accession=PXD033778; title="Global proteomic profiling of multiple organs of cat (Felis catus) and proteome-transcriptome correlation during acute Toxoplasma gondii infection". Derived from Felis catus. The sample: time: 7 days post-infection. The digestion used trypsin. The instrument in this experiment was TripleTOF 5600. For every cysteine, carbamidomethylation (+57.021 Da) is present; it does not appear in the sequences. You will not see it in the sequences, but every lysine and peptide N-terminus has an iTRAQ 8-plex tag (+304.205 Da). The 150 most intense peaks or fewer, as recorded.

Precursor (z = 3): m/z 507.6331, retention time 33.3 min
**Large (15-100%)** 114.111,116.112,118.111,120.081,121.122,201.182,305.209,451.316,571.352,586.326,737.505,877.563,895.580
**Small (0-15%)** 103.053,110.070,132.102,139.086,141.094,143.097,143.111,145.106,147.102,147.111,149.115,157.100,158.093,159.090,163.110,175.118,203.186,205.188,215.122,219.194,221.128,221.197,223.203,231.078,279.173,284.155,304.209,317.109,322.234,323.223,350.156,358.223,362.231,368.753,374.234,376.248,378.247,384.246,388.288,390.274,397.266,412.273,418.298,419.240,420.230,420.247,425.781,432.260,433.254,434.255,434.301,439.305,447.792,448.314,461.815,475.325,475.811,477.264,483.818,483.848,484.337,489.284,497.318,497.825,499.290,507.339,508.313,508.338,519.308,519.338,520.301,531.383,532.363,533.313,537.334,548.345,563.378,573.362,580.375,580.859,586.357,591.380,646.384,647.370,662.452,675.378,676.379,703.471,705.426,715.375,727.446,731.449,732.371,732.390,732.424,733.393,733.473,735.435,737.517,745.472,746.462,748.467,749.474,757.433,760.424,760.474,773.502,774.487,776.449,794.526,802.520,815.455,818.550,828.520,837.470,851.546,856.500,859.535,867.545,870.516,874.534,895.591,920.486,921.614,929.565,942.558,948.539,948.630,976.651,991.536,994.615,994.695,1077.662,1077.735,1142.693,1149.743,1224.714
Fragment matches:
y1+	132.102
y2+	279.173
b1+	737.505
b2+	794.526
b3+	895.580
b4++	497.825
b5++	571.352
b3-H2O+	877.563
b4-H2O+	976.651
b6-H2O+	1224.714
cleaved tag	305.209
reporter	114.111
reporter	116.112
reporter	118.111
reporter	121.122
Putative peptide: KGTVM[+15.9949]TFL
Reliability: confident, 99%
Mods: oxidation on M5; Precursor mass error: -7.8 ppm; Intensity explained: 32%; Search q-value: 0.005; Organism: Felis catus; Measured neutral mass: 1519.877 Da; Stretches of unproven order: none